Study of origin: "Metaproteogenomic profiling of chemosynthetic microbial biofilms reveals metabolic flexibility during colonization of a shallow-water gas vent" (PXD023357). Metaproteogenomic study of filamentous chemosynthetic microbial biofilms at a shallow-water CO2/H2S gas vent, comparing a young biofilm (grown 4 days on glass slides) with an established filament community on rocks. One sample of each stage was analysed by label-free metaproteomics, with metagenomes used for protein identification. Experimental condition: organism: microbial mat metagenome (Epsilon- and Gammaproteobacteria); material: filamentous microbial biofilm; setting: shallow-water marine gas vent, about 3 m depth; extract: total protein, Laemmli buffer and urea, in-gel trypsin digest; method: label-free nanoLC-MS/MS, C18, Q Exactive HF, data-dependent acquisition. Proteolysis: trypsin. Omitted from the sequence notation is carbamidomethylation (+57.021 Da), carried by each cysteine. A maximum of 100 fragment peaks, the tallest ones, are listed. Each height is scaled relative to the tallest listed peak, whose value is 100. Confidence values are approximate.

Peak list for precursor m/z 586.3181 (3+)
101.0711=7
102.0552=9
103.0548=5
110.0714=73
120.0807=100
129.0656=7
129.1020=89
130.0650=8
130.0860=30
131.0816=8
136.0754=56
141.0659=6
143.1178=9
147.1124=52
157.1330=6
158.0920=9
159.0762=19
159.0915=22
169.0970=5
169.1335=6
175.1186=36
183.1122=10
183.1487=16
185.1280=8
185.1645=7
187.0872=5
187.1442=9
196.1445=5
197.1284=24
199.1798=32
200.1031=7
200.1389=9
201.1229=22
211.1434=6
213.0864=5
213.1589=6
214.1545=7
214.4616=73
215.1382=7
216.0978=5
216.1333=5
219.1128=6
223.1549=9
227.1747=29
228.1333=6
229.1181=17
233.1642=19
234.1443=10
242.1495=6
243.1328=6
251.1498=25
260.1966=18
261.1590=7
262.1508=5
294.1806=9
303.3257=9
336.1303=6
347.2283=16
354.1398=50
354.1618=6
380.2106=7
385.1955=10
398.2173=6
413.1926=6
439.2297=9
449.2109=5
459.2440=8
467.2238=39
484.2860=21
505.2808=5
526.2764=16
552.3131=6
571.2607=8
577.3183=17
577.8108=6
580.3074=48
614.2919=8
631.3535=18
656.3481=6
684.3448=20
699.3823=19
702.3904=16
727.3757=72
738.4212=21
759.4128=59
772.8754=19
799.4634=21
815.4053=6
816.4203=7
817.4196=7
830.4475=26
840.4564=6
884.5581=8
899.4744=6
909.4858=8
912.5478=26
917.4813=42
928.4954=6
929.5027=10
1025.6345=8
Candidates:
1. TDHILFISAGAFHLSK: 99%
Modified residues: none; Chemical formula: C82H125N21O22; Mass error: +0.9 ppm; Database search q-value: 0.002; Precursor neutral mass: 1755.932 Da; Order taken from the database: T1-H3
Fragment matches: internal AG-CO (101.0711) | immonium H (110.0714) | immonium F (120.0807) | internal AG (129.0656) | y1-H2O (129.1020) | y1-NH3 (130.0860) | internal SA-CO (131.0816) | internal SA-H2O (141.0659) | y1 (147.1124) | internal SA (159.0762) | internal IS-H2O (183.1122) | internal IL-CO (199.1798) | internal AGA (200.1031) | internal IS (201.1229) | internal SAG (216.0978) | y2-H2O (216.1333) | internal AF (219.1128) | internal HI-CO (223.1549) | internal IL (227.1747) | internal LF-CO (233.1642) | y2 (234.1443) | internal HI (251.1498) | internal LF (261.1590) | b3-H2O (336.1303) | y3 (347.2283) | b3 (354.1398) | y7^2 (380.2106) | internal FHL (398.2173) | internal GAFH (413.1926) | a4 (439.2297) | b4-H2O (449.2109) | y9^2 (459.2440) | b4 (467.2238) | y4 (484.2860) | a5 (552.3131) | b5 (580.3074) | y5 (631.3535) | a6 (699.3823) | y6 (702.3904) | b6 (727.3757) | y7 (759.4128) | y8 (830.4475) | b7 (840.4564) | y9-H2O (899.4744) | b8-H2O (909.4858) | y9 (917.4813)